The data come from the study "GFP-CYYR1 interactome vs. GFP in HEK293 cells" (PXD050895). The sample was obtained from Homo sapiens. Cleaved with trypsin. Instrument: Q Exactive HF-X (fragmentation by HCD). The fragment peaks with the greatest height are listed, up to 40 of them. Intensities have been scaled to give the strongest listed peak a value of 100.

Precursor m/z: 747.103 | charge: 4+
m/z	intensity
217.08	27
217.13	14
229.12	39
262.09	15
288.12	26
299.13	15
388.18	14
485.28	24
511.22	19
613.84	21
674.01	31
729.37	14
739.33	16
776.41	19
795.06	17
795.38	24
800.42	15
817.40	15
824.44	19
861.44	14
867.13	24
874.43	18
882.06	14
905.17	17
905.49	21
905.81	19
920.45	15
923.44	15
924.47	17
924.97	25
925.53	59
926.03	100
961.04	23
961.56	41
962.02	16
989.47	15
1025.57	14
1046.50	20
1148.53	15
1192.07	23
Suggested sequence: IDINM(ox)SGFNETDDLKRAESMLQQADK
Confidence: strong, 90%
Mods: oxidation on M5; Chemical formula: C123H201N35O47S2; Explained intensity: 28%; Protein match: Plastin-3 (PLS3, P13797); Residues: 321-346; Protein's organism: Homo sapiens; Precursor neutral mass: 2984.383 Da; Residues whose order the peaks leave open: I1-D2, N4-M5, G7-F8, D12-E18, S19-K26
Assigned peaks: 920.45: y8, 874.43: y15(2+), 924.97: y16(2+), 989.47: y17(2+), 1046.50: y18(2+), 1148.53: y20(2+), 1192.07: y21(2+), 795.06: y21(3+), 882.06: y23(3+), 229.12: b2, 288.12: int AES, 485.28: int KRAE